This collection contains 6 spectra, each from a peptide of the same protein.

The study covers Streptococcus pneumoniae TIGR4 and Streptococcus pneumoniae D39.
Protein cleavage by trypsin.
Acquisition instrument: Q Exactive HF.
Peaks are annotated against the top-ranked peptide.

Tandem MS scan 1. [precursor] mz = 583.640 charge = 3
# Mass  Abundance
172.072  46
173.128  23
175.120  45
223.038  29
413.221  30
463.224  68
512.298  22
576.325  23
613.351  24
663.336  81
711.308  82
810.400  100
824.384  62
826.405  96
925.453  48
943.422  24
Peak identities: 175.120 (y1 +R) | 463.224 (y4 +SSN) | 663.336 (y6 +SI) | 810.400 (y7 +F) | 413.221 (b3 +RQQ) | 512.298 (b4 +V) | 826.405 (b7 +EQG)
Best hit: RQQVEQGIFSISSNR
Certainty: very strong

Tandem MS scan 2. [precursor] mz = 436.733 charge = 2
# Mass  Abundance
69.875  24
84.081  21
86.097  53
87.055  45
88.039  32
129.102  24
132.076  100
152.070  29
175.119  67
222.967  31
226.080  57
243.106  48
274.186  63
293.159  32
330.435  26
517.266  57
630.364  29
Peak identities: 175.119 (y1 +R) | 274.186 (y2 +V) | 517.266 (y4 +NE) | 630.364 (y5 +L) | 243.106 (b2 +NQ) | 226.080 (b2-NH3) | 87.055 (a1) | 86.097 (Imm-L/I)
Best hit: NQLNEVR
Certainty: strong

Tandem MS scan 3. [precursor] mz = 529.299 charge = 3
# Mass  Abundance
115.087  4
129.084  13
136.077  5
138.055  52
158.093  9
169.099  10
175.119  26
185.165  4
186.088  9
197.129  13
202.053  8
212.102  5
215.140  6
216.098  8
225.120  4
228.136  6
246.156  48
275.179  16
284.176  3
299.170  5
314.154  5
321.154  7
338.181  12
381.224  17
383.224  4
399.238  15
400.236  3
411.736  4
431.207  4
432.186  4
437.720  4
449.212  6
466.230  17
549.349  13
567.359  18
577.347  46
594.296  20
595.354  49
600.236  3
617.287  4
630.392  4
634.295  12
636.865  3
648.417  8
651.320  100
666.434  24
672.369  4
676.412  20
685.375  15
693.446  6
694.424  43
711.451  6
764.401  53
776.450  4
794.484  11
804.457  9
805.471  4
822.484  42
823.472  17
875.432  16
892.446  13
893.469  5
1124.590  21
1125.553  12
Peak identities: 175.119 (y1 +R) | 338.181 (y2 +Y) | 594.296 (y4 +QQ) | 651.320 (y5 +G) | 764.401 (y6 +L) | 892.446 (y7 +Q) | 672.369 (y11 2+) | 399.238 (b3 +ELR) | 595.354 (b5 +PV) | 694.424 (b6 +V) | 822.484 (b7 +Q) | 158.093 (y1-NH3) | 321.154 (y2-NH3) | 449.212 (y3-NH3) | 634.295 (y5-NH3) | 875.432 (y7-NH3) | 225.120 (b2-H2O) | 381.224 (b3-H2O) | 577.347 (b5-H2O) | 676.412 (b6-H2O) | 804.457 (b7-H2O) | 215.140 (a2) | 567.359 (a5) | 794.484 (a7) | 186.088 (int(GQ)) | 197.129 (int(PV)) | 299.170 (int(QLG)) | 136.077 (Imm-Y)
Best hit: ELRPVVQLGQQYR
Certainty: very strong

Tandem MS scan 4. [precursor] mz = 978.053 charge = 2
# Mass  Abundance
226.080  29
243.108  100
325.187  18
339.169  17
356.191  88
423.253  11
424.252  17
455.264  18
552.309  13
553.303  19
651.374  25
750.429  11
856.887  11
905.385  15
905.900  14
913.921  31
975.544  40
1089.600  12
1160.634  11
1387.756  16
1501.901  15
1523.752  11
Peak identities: 423.253 (y3 +YLK) | 552.309 (y4 +E) | 651.374 (y5 +V) | 750.429 (y6 +V) | 975.544 (y8 +PQ) | 1089.600 (y9 +N) | 1160.634 (y10 +A) | 1387.756 (y12 +NL) | 243.108 (b2 +NQ) | 356.191 (b3 +L) | 455.264 (b4 +V) | 226.080 (b2-NH3) | 339.169 (b3-NH3) | 325.187 (int(PQV)) | 424.252 (int(PQVV))
Best hit: NQLVLNLANPQVVEYLK
Certainty: very strong

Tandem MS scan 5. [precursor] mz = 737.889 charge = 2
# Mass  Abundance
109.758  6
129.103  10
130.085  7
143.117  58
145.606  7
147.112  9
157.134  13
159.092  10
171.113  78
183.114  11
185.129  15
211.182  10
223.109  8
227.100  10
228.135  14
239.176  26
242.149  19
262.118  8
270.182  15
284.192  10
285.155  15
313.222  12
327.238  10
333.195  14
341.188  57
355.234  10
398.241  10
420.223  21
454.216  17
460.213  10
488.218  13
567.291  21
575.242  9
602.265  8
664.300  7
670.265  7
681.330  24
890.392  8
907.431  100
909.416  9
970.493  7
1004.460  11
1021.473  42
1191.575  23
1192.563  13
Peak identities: 147.112 (y1 +K) | 333.195 (y2 +W) | 420.223 (y3 +S) | 567.291 (y4 +F) | 681.330 (y5 +N) | 907.431 (y7 +PE) | 454.216 (y7 2+) | 1021.473 (y8 +N) | 1191.575 (y10 +GI) | 171.113 (b2 +VA) | 284.192 (b3 +I) | 129.103 (y1-H2O) | 130.085 (y1-NH3) | 664.300 (y5-NH3) | 890.392 (y7-NH3) | 143.117 (a2) | 157.134 (int(AI-CO)) | 185.129 (int(AI)) | 227.100 (int(PE)) | 228.135 (int(IN)) | 242.149 (int(AIG)) | 262.118 (int(NF)) | 285.155 (int(GIN)) | 355.234 (int(AIGI)) | 398.241 (int(IGIN)) | 575.242 (int(PENFS)) | 159.092 (Imm-W)
Best hit: VAIGINPENFSWK
Certainty: very strong

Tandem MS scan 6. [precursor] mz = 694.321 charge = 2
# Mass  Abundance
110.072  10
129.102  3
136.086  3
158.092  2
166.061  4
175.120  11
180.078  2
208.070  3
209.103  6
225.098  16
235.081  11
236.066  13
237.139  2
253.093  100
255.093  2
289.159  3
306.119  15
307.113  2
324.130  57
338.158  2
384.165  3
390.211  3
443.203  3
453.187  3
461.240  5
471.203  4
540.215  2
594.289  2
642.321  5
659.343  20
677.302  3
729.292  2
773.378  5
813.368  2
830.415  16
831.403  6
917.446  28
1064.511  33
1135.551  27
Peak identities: 175.120 (y1 +R) | 289.159 (y2 +N) | 390.211 (y3 +T) | 461.240 (y4 +A) | 659.343 (y6 +PT) | 773.378 (y7 +N) | 830.415 (y8 +G) | 917.446 (y9 +S) | 1064.511 (y10 +F) | 1135.551 (y11 +A) | 253.093 (b2 +DH) | 324.130 (b3 +A) | 471.203 (b4 +F) | 729.292 (b7 +SGN) | 158.092 (y1-NH3) | 642.321 (y6-NH3) | 235.081 (b2-H2O) | 306.119 (b3-H2O) | 453.187 (b4-H2O) | 540.215 (b5-H2O) | 225.098 (a2) | 443.203 (a4) | 209.103 (int(HA)) | 110.072 (Imm-H)
Best hit: DHAFSGNPTATNR
Certainty: very strong

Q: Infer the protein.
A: Alpha-galactosidase (aga, A0A0H2ZLX3, Streptococcus pneumoniae).

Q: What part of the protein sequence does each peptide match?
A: DHAFSGNPTATNR (50-62), RQQVEQGIFSISSNR (201-215), NQLNEVR (258-264), VAIGINPENFSWK (265-277), NQLVLNLANPQVVEYLK (438-454), ELRPVVQLGQQYR (620-632).

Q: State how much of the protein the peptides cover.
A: The protein has 720 residues and they cover 78 of them (11%).